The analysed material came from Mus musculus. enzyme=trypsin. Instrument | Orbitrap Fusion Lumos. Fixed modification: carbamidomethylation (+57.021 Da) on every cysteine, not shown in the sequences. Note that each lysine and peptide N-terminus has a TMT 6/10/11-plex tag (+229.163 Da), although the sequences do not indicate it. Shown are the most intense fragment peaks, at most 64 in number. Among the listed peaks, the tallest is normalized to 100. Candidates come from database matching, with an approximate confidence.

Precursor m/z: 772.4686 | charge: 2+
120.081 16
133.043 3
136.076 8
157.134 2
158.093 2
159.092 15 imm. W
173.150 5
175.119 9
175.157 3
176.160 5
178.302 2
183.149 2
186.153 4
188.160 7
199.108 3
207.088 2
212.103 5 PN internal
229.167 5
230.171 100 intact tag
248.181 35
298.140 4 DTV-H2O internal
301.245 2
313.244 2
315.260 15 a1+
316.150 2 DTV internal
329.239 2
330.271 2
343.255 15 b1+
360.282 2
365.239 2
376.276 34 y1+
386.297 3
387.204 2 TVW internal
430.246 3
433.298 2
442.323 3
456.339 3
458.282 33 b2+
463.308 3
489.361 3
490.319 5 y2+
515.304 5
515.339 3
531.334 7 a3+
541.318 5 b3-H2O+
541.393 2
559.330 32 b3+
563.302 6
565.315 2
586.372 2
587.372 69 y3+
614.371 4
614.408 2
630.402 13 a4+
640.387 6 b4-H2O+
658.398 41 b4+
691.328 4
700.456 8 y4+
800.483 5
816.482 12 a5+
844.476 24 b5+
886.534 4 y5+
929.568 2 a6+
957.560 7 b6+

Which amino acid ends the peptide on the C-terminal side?
It is lysine (K).

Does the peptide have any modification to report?
No.

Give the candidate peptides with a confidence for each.
LDTVWIPNK
ID confidence: 0.99
Alternatives: nothing close

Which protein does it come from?
Platelet-activating factor acetylhydrolase (Pla2g7, Q60963), residues 92 to 100.

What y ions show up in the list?
y1, y2, y3, y4 and y5.

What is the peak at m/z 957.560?
The annotation at m/z 957.560 is b6+, which stands for the first 6 residues (LDTVWI), charge 1+.